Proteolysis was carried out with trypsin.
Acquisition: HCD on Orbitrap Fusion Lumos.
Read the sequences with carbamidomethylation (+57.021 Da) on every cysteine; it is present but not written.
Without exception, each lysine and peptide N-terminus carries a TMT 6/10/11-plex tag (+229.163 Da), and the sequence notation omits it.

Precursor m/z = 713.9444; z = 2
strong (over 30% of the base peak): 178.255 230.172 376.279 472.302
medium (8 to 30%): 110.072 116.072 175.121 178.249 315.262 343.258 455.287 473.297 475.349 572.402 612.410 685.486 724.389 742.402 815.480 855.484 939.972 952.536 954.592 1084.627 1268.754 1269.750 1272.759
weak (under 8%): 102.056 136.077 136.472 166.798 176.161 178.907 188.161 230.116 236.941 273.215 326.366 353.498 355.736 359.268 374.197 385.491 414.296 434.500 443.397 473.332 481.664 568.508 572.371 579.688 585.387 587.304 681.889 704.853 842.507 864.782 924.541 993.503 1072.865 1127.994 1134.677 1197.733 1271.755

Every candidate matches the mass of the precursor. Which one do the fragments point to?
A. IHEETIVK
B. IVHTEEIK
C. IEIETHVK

Candidate C: IEIETHVK. Counting the matched b and y ions gives 5 for A, 3 for B and 10 for C.

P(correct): 99%
Ion assignments: immonium E at 102.056, immonium H at 110.072, tag ion at 230.172, a_1 at 315.262, b_1 at 343.258, y_1 at 376.279, b_2 at 472.302, y_2 at 475.349, b_3 at 585.387, y_3 at 612.410, b_5 at 815.480, y_5 at 842.507, a_6 at 924.541, b_6 at 952.536, y_7 at 1084.627